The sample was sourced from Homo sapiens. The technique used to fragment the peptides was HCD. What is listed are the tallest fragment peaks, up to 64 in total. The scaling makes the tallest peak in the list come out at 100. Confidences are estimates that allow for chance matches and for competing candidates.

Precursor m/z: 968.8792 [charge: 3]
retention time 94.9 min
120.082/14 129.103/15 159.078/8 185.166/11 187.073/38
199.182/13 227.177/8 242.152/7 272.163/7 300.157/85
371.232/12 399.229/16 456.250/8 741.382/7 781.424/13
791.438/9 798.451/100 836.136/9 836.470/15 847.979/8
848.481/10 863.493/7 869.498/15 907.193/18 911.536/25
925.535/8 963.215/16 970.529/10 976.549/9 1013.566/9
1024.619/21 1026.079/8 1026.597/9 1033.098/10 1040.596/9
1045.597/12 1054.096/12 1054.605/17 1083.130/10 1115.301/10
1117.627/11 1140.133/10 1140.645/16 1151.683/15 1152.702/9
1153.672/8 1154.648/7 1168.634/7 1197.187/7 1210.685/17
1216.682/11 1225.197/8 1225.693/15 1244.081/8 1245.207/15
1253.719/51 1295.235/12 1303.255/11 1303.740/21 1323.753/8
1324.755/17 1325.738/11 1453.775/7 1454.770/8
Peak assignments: 798.451: y7, 911.536: y8, 1024.619: y9, 1153.672: y10, 1324.755: y12, 1453.775: y13, 791.438: y14++, 976.549: y17++, 1026.079: y18++, 1140.133: y20++, 1225.197: y22++, 1253.719: y23++, 1303.255: y24++, 187.073: b2, 300.157: b3, 399.229: b4, 456.250: b5, 741.382: b8, 1210.685: b12, 1323.753: b13, 847.979: b16++, 1054.096: b20++, 781.424: y7-NH3, 1216.682: y22-NH3++, 1245.207: y23-NH3++, 836.470: b9-H2O, 1045.597: b20-NH3++, 159.078: a2, 272.163: a3, 371.232: a4, 963.215: parent-NH3+++, 199.182: internal LL-CO, 227.177: internal LL, 848.481: b16++ isotope, 1054.605: b20++ isotope, 1140.645: y20++ isotope, 1225.693: y22++ isotope, 1454.770: y13 isotope
Putative IDs:
- GELVGGLDIVKELKENGELLPILRGEN (prob. 99%)
Modifications: none
Elemental formula: C128H218N34O42
Precursor neutral mass: 2903.616 Da